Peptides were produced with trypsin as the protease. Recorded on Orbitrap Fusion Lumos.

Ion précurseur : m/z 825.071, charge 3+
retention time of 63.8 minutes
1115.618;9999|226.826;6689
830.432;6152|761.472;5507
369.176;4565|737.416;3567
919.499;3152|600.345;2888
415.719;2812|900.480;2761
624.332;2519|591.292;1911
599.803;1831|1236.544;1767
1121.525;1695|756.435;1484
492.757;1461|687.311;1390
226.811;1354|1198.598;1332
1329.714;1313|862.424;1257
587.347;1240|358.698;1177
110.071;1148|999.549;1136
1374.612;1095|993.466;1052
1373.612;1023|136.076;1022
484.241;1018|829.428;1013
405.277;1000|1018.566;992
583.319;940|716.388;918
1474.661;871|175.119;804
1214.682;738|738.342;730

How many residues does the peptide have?
Peptide length = 19 residues.

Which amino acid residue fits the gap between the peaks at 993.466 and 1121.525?
For a gap of 128.059, the match is glutamine (Q), with residue mass 128.059.

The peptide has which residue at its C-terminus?
Arginine, R.

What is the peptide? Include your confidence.
[TMTpro]-STMIYVTHDQMEATTLGDR (0.99)

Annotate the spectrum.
[(110.07, "immonium H"), (136.08, "immonium Y"), (175.12, "y(1)"), (624.33, "b(3)"), (687.31, "y(12)++"), (737.42, "b(4)"), (862.42, "y(8)"), (900.48, "b(5)"), (993.47, "y(9)"), (999.55, "b(6)"), (1121.53, "y(10)"), (1236.54, "y(11)"), (1373.61, "y(12)"), (1374.61, "y(12) iso1"), (1474.66, "y(13)")]

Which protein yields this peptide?
ABC-type maltose transport, ATP binding protein (malK, Q6MNM2), residues 185 to 203.

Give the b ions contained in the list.
b3, b4, b5 and b6.

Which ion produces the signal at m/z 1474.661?
Peak m/z 1474.661 -> y(13): the last 13 residues (THDQMEATTLGDR), charge 1+.

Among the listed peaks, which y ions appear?
y1, y8, y9, y10, y11, y12 and y13.